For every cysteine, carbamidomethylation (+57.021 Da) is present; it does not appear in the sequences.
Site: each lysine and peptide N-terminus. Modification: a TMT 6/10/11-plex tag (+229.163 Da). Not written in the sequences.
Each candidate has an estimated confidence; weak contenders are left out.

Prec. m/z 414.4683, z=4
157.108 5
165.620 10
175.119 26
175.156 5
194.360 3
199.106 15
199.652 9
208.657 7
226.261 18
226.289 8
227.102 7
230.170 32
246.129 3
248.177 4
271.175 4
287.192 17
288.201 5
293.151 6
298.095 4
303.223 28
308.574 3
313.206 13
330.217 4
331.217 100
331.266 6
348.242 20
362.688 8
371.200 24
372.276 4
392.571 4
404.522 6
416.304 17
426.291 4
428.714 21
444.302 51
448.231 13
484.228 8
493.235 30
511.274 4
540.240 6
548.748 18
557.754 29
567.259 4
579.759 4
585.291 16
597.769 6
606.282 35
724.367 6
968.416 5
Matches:
* TIPEEDRHCIR [99%]
Chemical formula: C66[13C]4H116N21[15N]O22S
Matched intensity: 77%
Cleavages seen: 10 of 10
Organism: Homo sapiens
Observed mass: 1653.844 Da
Peptide ends: one end was not made by the enzyme
Matched peaks: y1-H2O 157.108 | y1 175.119 | internal PE-CO 199.106 | internal PE 227.102 | intact tag 230.170 | y2-NH3 271.175 | y2 288.201 | y4^2+ 293.151 | internal HC 298.095 | a1 303.223 | b1 331.217 | y5-NH3^2+ 362.688 | y5^2+ 371.200 | y9^3+ 404.522 | a2 416.304 | b2-H2O 426.291 | y6^2+ 428.714 | b2 444.302 | y3 448.231 | y7-H2O^2+ 484.228 | y7^2+ 493.235 | y8-H2O^2+ 548.748 | y8^2+ 557.754 | y4 585.291 | y9-NH3^2+ 597.769 | y9^2+ 606.282 | y5-NH3 724.367

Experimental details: Species sampled: Homo sapiens. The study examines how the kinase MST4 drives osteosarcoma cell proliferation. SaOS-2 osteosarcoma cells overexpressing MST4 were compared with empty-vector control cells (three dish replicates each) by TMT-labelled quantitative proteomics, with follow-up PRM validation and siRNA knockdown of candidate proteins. Recorded for this sample: strain: SaOS-2; material: osteosarcoma cells; tmt mix: MST4 overexpression and empty vector control, three replicates each. The digesting enzyme was trypsin. Mass spectrometer Orbitrap Fusion, fragmentation HCD.